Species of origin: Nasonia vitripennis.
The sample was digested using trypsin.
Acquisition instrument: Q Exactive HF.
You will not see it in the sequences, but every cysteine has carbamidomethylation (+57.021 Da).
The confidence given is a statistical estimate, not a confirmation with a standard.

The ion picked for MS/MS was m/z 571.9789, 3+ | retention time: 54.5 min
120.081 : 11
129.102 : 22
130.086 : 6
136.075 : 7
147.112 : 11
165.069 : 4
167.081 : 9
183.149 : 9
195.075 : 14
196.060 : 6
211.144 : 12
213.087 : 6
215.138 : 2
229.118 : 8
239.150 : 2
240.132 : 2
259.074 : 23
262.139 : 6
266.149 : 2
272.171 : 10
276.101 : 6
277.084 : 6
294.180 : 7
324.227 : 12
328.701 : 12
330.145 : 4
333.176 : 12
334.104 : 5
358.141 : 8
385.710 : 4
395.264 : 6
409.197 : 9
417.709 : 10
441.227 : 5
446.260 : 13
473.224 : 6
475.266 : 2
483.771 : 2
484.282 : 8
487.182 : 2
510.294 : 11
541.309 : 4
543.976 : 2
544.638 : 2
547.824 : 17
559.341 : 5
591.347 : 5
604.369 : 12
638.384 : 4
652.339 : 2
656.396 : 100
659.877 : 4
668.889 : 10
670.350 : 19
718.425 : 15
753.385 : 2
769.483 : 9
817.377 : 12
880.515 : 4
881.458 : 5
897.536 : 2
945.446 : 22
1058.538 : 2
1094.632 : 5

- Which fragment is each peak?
  y_1	147.112
y_2	262.139
y_3	333.176
y_4	446.260
y_5	559.341
y_6	656.396
y_6++	328.701
y_7	769.483
y_8	897.536
b_5	484.282
b_6	541.309
b_7	670.350
b_8	817.377
b_8++	409.197
b_9	945.446
b_9++	473.224
b_10	1058.538
y_1-H2O	129.102
y_1-NH3	130.086
y_6-H2O	638.384
y_8-NH3	880.515
b_2-H2O	239.150
b_2-NH3	240.132
b_2-H2O++	120.081
b_7-H2O	652.339
b_8-CH4SO	753.385
internal IP-CO	183.149
internal IP	211.144
internal EM[Oxidation]-H2O	259.074
internal M[Oxidation]Q	276.101
internal EM[Oxidation]	277.084
internal IPL	324.227
internal GEM[Oxidation]	334.104
internal PLLA	395.264
internal PLLAD	510.294

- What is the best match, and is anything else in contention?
  KQGGLGEM[Oxidation]QIPLLADK
Conf.: 0.99

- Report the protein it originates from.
  thioredoxin-dependent peroxiredoxin (100116729, A0A7M7LLE0), residues 90 to 105.

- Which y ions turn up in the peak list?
  y1, y2, y3, y4, y5, y6, y7 and y8.

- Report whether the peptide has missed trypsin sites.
  1 missed: after K1.